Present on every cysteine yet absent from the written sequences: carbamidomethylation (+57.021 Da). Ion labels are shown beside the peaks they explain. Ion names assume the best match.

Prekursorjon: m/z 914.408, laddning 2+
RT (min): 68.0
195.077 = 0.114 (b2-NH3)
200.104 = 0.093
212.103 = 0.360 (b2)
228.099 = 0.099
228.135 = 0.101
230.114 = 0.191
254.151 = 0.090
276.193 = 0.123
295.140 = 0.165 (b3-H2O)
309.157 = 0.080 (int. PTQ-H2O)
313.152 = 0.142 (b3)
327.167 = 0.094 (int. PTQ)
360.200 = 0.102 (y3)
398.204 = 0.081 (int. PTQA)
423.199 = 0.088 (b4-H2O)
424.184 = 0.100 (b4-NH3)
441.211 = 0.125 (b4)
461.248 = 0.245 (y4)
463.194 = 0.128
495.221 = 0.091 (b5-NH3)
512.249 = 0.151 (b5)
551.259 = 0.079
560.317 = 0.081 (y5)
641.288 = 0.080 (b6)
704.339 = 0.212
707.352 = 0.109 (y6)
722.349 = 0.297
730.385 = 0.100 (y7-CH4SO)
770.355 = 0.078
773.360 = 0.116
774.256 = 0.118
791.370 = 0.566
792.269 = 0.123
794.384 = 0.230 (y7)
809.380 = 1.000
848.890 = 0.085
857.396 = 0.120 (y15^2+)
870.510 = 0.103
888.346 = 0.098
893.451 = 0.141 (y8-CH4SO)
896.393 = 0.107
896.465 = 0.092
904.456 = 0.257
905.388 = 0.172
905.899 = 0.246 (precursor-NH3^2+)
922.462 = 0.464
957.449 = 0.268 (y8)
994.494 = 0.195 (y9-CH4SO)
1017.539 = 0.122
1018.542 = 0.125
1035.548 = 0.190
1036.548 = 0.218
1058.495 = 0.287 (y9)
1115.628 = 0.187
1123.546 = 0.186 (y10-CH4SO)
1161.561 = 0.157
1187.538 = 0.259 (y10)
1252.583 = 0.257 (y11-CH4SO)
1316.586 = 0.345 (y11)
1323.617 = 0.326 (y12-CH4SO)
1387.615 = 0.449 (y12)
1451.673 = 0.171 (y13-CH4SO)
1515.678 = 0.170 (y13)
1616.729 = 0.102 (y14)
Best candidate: NPTQAEETYSM(ox)VTANR
Posterior probability: 90%
Chemical formula: C74H118N22O30S | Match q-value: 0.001 | Protein's organism: Chlamydomonas reinhardtii | Measured neutral mass: 1826.801 Da | Specificity: one end was not made by the enzyme | Residues whose order the peaks leave open: A14-R16

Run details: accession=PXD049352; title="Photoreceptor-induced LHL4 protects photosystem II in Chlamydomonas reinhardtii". Sample from Chlamydomonas reinhardtii. The sample was digested using trypsin. The spectra were recorded on Orbitrap Exploris 480.